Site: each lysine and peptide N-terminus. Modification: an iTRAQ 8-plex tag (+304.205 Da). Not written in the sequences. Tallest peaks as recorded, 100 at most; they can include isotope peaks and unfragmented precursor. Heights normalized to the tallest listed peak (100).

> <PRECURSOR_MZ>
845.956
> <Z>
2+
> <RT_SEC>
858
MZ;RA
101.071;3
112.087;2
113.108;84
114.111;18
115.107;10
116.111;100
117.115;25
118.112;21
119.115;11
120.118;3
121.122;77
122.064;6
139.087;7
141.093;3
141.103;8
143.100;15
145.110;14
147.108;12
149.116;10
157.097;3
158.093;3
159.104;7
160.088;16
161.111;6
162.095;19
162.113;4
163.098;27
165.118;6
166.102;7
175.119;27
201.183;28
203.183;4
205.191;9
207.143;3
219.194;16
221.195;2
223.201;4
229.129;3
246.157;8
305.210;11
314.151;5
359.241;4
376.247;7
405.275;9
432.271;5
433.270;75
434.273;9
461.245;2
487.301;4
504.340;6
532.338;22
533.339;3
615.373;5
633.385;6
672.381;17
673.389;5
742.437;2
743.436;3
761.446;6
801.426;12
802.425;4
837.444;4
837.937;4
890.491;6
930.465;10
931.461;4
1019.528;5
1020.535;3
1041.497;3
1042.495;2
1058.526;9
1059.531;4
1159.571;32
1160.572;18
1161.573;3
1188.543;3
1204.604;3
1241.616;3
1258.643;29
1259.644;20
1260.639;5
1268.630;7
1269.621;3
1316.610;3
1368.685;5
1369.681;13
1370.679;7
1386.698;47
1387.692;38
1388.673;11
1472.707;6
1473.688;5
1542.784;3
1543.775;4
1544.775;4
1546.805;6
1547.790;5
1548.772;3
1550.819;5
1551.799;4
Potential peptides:
1. QVTQEEGQQLAR (prob. 99%)
Formula: C63[13C]7H119N22[15N]O25 | Bonds covered: 10 of 11 | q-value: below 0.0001 | Protein match: RAS related 2 (A0A3Q1F5T7) | Stretches of unproven order: G7-Q8
Peaks accounted for:
mz,ion
175.119,y1
246.157,y2
359.241,y3
487.301,y4
672.381,y6
801.426,y7
930.465,y8
1058.526,y9
1159.571,y10
1258.643,y11
433.270,b1
532.338,b2
633.385,b3
761.446,b4
890.491,b5
1019.528,b6
1204.604,b8
158.093,y1-NH3
229.129,y2-NH3
1041.497,y9-NH3
1241.616,y11-NH3
615.373,b3-H2O
743.436,b4-H2O
405.275,a1
504.340,a2
837.444,prec-NH3²⁺
101.071,imm Q
112.087,imm R-NH3
305.210,cleaved tag
113.108,reporter ion
114.111,reporter ion
115.107,reporter ion
116.111,reporter ion
117.115,reporter ion
118.112,reporter ion
119.115,reporter ion
120.118,reporter ion
121.122,reporter ion
434.273,b1 M+1
533.339,b2 M+1
673.389,y6 M+1
802.425,y7 M+1
931.461,y8 M+1
1020.535,b6 M+1
1042.495,y9-NH3 M+1
1059.531,y9 M+1
1160.572,y10 M+1
1161.573,y10 M+2
1259.644,y11 M+1
1260.639,y11 M+2

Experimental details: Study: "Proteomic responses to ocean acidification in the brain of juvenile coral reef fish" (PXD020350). organism=Acanthochromis polyacanthus. Enzyme: trypsin. Instrument of acquisition: Q Exactive HF.